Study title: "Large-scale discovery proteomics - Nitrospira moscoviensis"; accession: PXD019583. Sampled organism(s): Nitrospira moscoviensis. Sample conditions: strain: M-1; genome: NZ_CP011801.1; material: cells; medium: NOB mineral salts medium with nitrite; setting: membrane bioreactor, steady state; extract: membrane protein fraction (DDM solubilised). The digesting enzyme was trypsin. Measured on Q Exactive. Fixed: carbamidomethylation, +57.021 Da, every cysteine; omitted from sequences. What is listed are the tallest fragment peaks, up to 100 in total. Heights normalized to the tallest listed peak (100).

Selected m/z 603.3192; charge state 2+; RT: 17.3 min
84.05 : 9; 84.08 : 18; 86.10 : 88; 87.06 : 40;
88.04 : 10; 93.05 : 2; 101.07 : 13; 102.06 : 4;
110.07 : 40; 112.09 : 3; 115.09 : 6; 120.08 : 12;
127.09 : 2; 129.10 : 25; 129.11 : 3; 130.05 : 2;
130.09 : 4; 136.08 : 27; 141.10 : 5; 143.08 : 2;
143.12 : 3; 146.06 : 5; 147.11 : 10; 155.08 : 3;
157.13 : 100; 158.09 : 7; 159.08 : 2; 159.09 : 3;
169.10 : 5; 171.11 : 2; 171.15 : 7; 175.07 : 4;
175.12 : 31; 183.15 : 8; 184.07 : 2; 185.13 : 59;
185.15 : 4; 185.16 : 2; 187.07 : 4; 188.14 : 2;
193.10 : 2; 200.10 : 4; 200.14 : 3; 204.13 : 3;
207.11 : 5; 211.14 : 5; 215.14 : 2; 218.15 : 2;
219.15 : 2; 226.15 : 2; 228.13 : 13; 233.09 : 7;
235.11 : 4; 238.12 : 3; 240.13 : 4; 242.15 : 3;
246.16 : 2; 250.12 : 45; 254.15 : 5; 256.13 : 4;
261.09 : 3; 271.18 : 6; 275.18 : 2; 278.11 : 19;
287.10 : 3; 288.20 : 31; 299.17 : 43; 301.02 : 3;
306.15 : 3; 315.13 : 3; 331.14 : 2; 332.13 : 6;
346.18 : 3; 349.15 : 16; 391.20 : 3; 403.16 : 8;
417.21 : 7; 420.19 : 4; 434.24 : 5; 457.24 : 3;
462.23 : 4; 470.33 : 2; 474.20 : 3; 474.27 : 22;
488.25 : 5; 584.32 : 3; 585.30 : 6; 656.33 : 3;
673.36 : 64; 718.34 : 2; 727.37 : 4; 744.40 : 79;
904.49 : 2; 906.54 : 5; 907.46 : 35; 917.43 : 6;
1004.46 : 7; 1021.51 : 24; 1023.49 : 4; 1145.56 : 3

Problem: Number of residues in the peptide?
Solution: It has 11 residues.

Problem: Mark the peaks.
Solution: y(1) +R = 175.12, y(2) +L = 288.20, y(4) +GE = 474.27, y(6) +AQ = 673.36, y(7) +A = 744.40, y(8) +Y = 907.46, y(9) +N = 1021.51, b(2) +AL = 185.13, b(3) +N = 299.17, b(4) +Y = 462.23, y(1)-NH3 = 158.09, y(4)-NH3 = 457.24, y(5)-H2O = 584.32, y(5)-NH3 = 585.30, y(7)-NH3 = 727.37, a(2) = 157.13, a(3) = 271.18, a(4) = 434.24, internal-AA-CO = 115.09, internal-AA = 143.08, internal-GE-CO = 159.08, internal-GE = 187.07, internal-AQ = 200.10, internal-LN-CO = 200.14, internal-YA-CO = 207.11, internal-LN = 228.13, internal-YA = 235.11, internal-NY-CO = 250.12, internal-NY = 278.11, internal-YAA = 306.15, internal-QGE = 315.13, internal-NYA = 349.15, internal-LNY = 391.20, internal-NYAA = 420.19, E-H2O immonium = 84.05, L/I immonium = 86.10, N immonium = 87.06, Q immonium = 101.07, E immonium = 102.06, R-NH3 immonium = 112.09, R immonium = 129.11, Y immonium = 136.08

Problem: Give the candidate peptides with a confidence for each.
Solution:
#1 ALNYAAQGELR (very strong)